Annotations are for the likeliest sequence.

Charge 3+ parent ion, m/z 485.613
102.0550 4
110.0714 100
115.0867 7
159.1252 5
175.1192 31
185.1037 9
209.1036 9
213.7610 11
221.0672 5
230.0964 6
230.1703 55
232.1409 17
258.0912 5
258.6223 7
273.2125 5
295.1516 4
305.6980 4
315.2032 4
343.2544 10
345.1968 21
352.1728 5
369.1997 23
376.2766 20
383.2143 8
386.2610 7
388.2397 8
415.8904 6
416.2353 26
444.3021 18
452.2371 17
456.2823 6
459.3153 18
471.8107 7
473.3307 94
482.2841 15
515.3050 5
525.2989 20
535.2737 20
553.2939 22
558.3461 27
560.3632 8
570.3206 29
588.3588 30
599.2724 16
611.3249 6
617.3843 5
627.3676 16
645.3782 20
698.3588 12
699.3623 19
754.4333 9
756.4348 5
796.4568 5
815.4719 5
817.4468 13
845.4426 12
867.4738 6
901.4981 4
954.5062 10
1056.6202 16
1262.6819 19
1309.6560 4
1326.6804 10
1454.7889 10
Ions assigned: 376.2766 y1; 473.3307 y2; 305.6980 y3^2; 867.4738 y5; 459.3153 b2; 588.3588 b3; 845.4426 b5; 560.3632 a3; 817.4468 a5; 102.0550 imm E; 110.0714 imm H; 230.1703 tag ion
Putative peptide: TK[+229.1629]EPC[+57.0215]HPK[+229.1629] (prob. 95%)
Mods: a TMT 6/10/11-plex tag on K2, carbamidomethylation on C5 and a TMT 6/10/11-plex tag on K8 | Calculated mass: 1453.8117 Da | Matched intensity: 37%

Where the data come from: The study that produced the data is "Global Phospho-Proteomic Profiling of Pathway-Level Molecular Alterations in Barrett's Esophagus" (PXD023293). Sample species: Homo sapiens. Sample details: material: esophageal biopsy; multiplexed: Barrett's esophagus, paired adjacent normal and non-Barrett's control biopsies. Proteins were proteolysed with trypsin. These spectra were measured on Q Exactive HF-X. These are deconvoluted peaks, so an ion of higher charge, the precursor included, can appear at its 1+ m/z.